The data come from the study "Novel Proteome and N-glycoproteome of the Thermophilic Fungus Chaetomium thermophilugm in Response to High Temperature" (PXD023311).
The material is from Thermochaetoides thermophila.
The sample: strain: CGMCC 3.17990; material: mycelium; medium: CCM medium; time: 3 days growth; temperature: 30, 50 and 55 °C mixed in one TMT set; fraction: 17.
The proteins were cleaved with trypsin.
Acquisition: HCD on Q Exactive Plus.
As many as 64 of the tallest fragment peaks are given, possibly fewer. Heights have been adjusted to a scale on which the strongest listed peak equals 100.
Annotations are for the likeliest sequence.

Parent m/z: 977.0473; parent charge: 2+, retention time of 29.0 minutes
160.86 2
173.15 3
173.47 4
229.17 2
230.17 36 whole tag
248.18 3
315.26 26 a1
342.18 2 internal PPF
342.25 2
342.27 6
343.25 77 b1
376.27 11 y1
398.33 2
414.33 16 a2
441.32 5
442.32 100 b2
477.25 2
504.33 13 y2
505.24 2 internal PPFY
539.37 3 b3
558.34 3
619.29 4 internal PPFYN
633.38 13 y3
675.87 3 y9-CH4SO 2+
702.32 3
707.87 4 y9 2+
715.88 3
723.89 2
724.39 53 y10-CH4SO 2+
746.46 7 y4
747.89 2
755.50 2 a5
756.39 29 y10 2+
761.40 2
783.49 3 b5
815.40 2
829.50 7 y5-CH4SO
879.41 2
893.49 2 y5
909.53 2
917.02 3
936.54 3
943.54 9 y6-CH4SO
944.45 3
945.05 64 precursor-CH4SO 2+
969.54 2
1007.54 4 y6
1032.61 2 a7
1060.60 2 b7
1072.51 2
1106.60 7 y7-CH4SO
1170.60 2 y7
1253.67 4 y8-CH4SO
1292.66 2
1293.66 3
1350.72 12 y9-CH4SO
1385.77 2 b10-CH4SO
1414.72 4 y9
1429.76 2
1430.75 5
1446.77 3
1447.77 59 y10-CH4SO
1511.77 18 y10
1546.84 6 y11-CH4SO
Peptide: (tmt)-IVPPFYNM(ox)IEQK(tmt)
Reliability: 99%
Other possibilities: nothing close
Formula: C86[13C]8H147N17[15N]2O23S
Calculated mass: 1952.0847 Da
Precursor error: -2.4 ppm
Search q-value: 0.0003
Source protein: Aspartic-type endopeptidase-like protein (CTHT_0016370, G0S288)
Residues: 205-216
Species: Chaetomium thermophilum
Precursor neutral mass: 1952.080 Da